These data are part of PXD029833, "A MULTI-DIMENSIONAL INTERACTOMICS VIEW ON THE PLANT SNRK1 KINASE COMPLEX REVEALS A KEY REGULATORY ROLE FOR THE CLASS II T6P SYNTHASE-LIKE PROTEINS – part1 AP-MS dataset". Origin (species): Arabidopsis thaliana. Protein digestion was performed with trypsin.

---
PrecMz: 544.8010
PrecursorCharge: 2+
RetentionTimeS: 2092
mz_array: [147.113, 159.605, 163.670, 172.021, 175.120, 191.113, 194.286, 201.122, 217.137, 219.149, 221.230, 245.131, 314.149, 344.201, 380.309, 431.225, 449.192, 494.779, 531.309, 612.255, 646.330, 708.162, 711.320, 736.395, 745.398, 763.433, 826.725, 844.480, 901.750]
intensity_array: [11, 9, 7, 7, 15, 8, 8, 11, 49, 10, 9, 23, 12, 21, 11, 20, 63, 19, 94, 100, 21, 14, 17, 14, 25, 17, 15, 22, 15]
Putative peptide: MLVVDPMKR
How sure: 0.99
Modifications: none
Theoretical neutral mass: 1087.5882 Da
Precursor mass error: -0.7 ppm
Share of listed intensity explained: 40%
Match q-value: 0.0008
Precursor neutral mass: 1087.587 Da
Stretches of unproven order: M1-L2, P6-K8
Fragment ions: y1 = 175.120, a2 = 217.137, b2 = 245.131, b3 = 344.201, y4 = 531.309, y5 = 646.330, y6 = 745.398, y7 = 844.480